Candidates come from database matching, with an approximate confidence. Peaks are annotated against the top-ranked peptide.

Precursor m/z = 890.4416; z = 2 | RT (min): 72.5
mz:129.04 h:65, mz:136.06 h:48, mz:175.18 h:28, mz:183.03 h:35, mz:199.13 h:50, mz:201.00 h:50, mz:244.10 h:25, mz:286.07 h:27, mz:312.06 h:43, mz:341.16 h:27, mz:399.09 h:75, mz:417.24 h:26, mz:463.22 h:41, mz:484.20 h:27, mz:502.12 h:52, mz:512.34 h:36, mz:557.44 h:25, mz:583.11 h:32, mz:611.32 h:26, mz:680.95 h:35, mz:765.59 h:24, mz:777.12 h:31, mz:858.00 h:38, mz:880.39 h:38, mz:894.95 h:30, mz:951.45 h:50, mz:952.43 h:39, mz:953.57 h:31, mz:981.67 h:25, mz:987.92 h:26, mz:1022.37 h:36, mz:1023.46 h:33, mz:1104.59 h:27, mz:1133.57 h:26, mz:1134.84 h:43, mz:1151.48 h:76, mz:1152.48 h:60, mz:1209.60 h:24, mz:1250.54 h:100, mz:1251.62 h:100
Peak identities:
mz,ion
463.22,y4+
880.39,y8+
951.45,y9+ +A
1022.37,y10+ +A
1151.48,y11+ +E
1250.54,y12+ +V
201.00,b2+ +LS
417.24,b4+ +ES
129.04,y1-H2O+
244.10,y2-NH3+
1133.57,y11-H2O+
183.03,b2-H2O+
312.06,b3-H2O+
399.09,b4-H2O+
611.32,b6-H2O+
952.43,y9+ M+1
1152.48,y11+ M+1
Assignment: LSESIVEAACNSLTTNK (99%)
Modified residues: none
Molecular formula: C73H126N20O29S
Monoisotopic mass: 1778.8720 Da
Cleavages seen: 8 of 16
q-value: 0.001
Organism: Xenopus laevis
Measured neutral mass: 1778.869 Da
Residues the ladder does not order: L1-S2, E3-S4, C10-L13, T14-K17

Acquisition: This sample is of Xenopus laevis origin. Conditions of this sample: material: egg extract; extract: biotinylated H3.3 N-terminal tail peptide pull-down, streptavidin beads. Proteolysis: trypsin. Spectra from Orbitrap Fusion, fragmentation method HCD. Fragment masses are of low resolution, good to about 0.5 m/z.